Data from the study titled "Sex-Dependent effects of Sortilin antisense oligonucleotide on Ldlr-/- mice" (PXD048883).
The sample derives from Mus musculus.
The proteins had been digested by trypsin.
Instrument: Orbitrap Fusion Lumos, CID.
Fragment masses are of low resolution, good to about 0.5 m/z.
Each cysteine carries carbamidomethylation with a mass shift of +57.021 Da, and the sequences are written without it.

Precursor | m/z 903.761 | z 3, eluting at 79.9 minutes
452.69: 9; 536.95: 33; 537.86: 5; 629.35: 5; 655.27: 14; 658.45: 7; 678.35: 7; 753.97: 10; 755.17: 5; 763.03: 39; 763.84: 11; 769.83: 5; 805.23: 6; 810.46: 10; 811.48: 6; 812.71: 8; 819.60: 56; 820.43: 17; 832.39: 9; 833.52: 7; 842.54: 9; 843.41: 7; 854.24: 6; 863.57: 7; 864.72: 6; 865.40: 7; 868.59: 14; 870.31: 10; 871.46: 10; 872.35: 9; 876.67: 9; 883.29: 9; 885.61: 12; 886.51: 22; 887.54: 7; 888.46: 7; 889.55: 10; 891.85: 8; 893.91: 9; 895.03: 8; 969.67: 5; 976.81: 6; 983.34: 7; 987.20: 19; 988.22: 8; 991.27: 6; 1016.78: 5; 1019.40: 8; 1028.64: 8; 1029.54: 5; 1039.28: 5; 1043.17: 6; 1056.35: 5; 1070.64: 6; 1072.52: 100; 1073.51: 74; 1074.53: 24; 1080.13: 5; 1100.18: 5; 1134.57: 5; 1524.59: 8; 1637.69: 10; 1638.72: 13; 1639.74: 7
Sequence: LQEGGAVTM[Oxidation]TCSSEGLPAPEIFWGR (60%); another sequence or form (40%)
Precursor neutral mass: 2708.261 Da
Peak identities: 1072.52 [y9], 1073.51 [y9 13C], 819.60 [b16++], 763.03 [b15++], 536.95 [y9++], 886.51 [y7-H2O or b9-NH3], 655.27 [b7], 810.46 [b16-H2O++], 1637.69 [b16], 753.97 [b15-H2O++], 452.69 [y7++ or b9++], 1019.40 [y18-NH3++ or y18-H2O++], 1524.59 [b15], 678.35 [y5]